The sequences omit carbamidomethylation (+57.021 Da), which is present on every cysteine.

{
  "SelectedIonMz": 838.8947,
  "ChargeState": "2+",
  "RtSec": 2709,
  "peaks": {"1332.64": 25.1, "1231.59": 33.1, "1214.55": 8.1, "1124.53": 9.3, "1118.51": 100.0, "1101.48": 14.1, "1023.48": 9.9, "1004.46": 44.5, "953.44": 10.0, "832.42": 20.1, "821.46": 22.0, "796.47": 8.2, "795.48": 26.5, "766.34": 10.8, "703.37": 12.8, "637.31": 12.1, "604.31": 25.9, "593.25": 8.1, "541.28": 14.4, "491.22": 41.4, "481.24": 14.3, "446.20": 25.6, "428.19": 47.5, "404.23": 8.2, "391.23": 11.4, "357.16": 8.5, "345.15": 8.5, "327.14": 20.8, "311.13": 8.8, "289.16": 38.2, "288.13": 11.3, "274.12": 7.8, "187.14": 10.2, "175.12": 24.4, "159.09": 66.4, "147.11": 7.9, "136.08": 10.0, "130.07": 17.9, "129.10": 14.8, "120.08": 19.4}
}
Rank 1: ASWTINGDEVISDNR
Probability: 0.99
PTMs: none; Elemental formula: C70H109N21O27; Share of listed intensity explained: 69%; Backbone bonds with an ion: 10 of 14; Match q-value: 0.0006; Neutral mass: 1675.775 Da; Order not fixed by the main ion series: A1-W3, G7-D8, S12-D13
Marked peaks:
175.12,y1
289.16,y2
491.22,y4
604.31,y5
703.37,y6
832.42,y7
1004.46,y9
1118.51,y10
1231.59,y11
1332.64,y12
345.15,b3
446.20,b4
1101.48,y10-NH3
327.14,b3-H2O
428.19,b4-H2O
541.28,b5-H2O
274.12,int(SW)
288.13,int(WT)
159.09,imm(W)

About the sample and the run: The sample derives from Psylliodes chrysocephalus. Recorded for this sample: material: whole body, adult females (pool of 4). Protease used: trypsin. Mass spectrometer: Q Exactive. Fragmentation method: HCD.